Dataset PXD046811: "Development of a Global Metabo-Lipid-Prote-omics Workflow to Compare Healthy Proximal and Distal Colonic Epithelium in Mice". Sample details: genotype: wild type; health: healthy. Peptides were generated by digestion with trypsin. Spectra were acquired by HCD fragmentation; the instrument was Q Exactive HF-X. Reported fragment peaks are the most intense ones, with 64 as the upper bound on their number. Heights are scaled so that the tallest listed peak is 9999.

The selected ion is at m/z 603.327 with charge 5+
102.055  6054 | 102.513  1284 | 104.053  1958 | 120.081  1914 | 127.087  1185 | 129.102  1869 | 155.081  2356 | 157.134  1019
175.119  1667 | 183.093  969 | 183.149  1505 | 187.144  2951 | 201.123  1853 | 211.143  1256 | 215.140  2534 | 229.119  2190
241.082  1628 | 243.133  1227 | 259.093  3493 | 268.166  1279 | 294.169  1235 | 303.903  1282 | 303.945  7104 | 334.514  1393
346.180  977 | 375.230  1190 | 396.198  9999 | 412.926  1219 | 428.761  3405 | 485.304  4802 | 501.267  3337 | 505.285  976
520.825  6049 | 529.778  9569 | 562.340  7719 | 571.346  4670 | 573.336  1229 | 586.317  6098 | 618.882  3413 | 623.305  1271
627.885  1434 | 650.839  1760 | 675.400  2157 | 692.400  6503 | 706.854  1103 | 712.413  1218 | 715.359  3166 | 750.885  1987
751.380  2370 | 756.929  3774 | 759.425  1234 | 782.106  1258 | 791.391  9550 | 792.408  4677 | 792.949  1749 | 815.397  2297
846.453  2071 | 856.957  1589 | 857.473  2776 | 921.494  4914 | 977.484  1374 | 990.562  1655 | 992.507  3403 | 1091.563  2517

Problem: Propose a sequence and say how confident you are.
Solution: HRPPLAALLATLEEAEELGPLPASHSHR, very strong

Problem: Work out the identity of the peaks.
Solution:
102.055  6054 imm E | 102.513  1284 n/a | 104.053  1958 n/a | 120.081  1914 n/a | 127.087  1185 int. GP-CO | 129.102  1869 n/a | 155.081  2356 int. GP | 157.134  1019 n/a
175.119  1667 y1+ | 183.093  969 n/a | 183.149  1505 int. PL-CO | 187.144  2951 int. TL-CO | 201.123  1853 b5+++ | 211.143  1256 int. PL | 215.140  2534 int. TL | 229.119  2190 n/a
241.082  1628 int. EE-H2O | 243.133  1227 int. LE | 259.093  3493 int. EE | 268.166  1279 int. LGP | 294.169  1235 b2+ | 303.903  1282 n/a | 303.945  7104 n/a | 334.514  1393 y9+++
346.180  977 n/a | 375.230  1190 n/a | 396.198  9999 y7++ | 412.926  1219 n/a | 428.761  3405 b8++ | 485.304  4802 b9++ | 501.267  3337 y9++ | 505.285  976 n/a
520.825  6049 b10++ | 529.778  9569 y10++ | 562.340  7719 b11-H2O++ | 571.346  4670 b11++ | 573.336  1229 n/a | 586.317  6098 y11++ | 618.882  3413 b12-H2O++ | 623.305  1271 y5+
627.885  1434 b12++ | 650.839  1760 y12++ | 675.400  2157 n/a | 692.400  6503 b13++ | 706.854  1103 y13-NH3++ | 712.413  1218 n/a | 715.359  3166 y13++ | 750.885  1987 y14++
751.380  2370 y14++ isotope | 756.929  3774 b14++ | 759.425  1234 n/a | 782.106  1258 n/a | 791.391  9550 y7+ | 792.408  4677 n/a | 792.949  1749 n/a | 815.397  2297 y15++
846.453  2071 n/a | 856.957  1589 b16++ | 857.473  2776 n/a | 921.494  4914 b17++ | 977.484  1374 n/a | 990.562  1655 n/a | 992.507  3403 n/a | 1091.563  2517 n/a

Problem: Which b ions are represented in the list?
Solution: b2, b5, b8, b9, b10, b11, b12, b13, b14, b16 and b17.